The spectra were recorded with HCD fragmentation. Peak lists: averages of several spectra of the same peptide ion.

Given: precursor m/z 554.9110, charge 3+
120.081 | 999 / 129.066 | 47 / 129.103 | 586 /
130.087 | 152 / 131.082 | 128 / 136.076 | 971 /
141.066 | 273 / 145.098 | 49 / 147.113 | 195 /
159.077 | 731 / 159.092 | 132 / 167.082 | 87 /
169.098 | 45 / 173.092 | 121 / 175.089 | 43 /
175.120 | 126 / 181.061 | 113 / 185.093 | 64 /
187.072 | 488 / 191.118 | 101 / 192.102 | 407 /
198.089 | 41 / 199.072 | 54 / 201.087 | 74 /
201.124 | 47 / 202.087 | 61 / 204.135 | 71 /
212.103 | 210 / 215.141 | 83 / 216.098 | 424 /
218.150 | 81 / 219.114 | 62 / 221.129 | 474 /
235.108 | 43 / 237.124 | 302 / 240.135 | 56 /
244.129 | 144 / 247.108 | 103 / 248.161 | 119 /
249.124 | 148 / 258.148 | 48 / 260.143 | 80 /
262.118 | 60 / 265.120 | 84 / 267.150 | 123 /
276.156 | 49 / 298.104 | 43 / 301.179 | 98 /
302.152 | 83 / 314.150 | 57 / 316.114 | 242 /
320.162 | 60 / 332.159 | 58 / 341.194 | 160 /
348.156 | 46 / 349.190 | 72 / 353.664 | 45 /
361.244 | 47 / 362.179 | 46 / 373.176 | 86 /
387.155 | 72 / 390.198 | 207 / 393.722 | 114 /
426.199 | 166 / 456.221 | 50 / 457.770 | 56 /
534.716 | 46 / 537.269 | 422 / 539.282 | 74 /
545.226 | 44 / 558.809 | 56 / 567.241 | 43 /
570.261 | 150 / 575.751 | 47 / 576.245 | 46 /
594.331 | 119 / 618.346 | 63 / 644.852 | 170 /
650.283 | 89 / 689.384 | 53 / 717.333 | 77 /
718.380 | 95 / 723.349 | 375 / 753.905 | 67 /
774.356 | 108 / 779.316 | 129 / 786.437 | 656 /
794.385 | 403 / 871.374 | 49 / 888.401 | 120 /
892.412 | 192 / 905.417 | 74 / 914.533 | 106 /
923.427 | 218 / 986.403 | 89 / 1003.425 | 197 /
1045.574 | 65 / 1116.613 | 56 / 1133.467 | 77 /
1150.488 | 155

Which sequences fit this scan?
YTTFFDNGFNDHGK (99%)

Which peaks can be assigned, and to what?
147.11: y1; 204.14: y2; 341.19: y3; 456.22: y4; 570.26: y5; 717.33: y6; 774.36: y7; 888.40: y8; 1003.43: y9; 1150.49: y10; 575.75: y10++; 265.12: b2; 129.10: y1-H2O; 130.09: y1-NH3; 986.40: y9-NH3; 1133.47: y10-NH3; 567.24: y10-NH3++; 247.11: b2-H2O; 348.16: b3-H2O; 237.12: a2; 120.08: imm(F); 136.08: imm(Y); 576.25: y10++ isotope

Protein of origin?
Outer membrane protein W (ompW, P0A915), residues 127 to 140.

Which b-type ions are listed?
b2.

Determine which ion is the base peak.
It is imm(F) at m/z 120.081: the immonium ion of phenylalanine.